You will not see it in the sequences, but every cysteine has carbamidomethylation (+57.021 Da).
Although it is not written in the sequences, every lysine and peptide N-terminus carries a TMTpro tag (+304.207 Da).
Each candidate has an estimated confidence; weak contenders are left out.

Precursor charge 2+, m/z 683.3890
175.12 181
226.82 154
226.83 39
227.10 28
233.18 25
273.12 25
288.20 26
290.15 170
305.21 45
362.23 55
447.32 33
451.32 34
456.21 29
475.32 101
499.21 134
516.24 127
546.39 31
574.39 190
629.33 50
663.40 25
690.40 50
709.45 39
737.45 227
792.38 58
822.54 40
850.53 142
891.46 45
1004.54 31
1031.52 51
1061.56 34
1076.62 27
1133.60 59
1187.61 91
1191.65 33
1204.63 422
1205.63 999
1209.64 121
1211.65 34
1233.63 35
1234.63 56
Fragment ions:
  175.12 y1
  290.15 y2
  516.24 y4
  629.33 y5
  792.38 y6
  891.46 y7
  1004.54 y8
  362.23 b1
  475.32 b2
  574.39 b3
  737.45 b4
  850.53 b5
  1076.62 b7
  1191.65 b8
  273.12 y2-NH3
  499.21 y4-NH3
  447.32 a2
  546.39 a3
  709.45 a4
  822.54 a5
  227.10 PE internal
  305.21 cleaved tag
Candidate sequences:
1. GLVYLPEDR | 0.99
PTMs: only the fixed ones | Elemental formula: C56[13C]7H101N13[15N]2O18 | Calculated mass: 1364.7625 Da | Precursor error: +0.7 ppm | Intensity explained: 44% | Bonds covered: 7 of 8 | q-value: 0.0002 | Order taken from the database: P6-E7

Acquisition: Proteins were cut into peptides with trypsin. The peptides were measured on Orbitrap Fusion Lumos.